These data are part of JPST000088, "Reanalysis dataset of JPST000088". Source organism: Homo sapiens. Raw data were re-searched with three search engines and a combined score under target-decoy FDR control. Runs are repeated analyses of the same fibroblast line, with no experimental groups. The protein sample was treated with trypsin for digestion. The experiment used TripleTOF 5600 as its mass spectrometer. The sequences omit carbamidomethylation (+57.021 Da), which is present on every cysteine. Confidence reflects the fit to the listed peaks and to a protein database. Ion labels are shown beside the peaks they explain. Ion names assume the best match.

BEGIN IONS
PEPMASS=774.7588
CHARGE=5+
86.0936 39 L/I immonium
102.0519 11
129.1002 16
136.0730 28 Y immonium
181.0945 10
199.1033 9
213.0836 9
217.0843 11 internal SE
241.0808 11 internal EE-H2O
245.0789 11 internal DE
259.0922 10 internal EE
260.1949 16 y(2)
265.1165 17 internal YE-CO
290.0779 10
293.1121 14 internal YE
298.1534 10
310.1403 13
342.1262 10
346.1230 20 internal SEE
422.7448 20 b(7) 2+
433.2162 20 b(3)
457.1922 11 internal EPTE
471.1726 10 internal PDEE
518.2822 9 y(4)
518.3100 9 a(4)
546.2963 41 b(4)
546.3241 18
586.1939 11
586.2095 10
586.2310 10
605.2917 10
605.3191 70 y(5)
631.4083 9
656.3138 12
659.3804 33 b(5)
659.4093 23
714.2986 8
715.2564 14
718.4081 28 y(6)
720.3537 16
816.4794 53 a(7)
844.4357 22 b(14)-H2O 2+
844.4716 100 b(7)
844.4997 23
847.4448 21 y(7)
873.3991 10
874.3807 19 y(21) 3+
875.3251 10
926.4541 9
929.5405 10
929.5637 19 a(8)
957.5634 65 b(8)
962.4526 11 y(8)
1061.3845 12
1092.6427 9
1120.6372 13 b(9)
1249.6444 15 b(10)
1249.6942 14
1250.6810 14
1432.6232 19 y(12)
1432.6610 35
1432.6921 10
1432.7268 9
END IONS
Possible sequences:
1. RFEIINAIYEPTEEECEWKPDEEDEISEELK | 0.90
PTMs: only the fixed ones; Chemical formula: C169H253N39O63S; Mass error: +1.6 ppm; Explained intensity: 66%; Cleavages seen: 14 of 30; Protein match: Nucleosome assembly protein 1-like 1 (NAP1L1, P55209); Species: Homo sapiens; Precursor neutral mass: 3868.758 Da; Residues the ladder does not order: R1-E3, N6-A7, P11-K19, P20-E23, L30-K31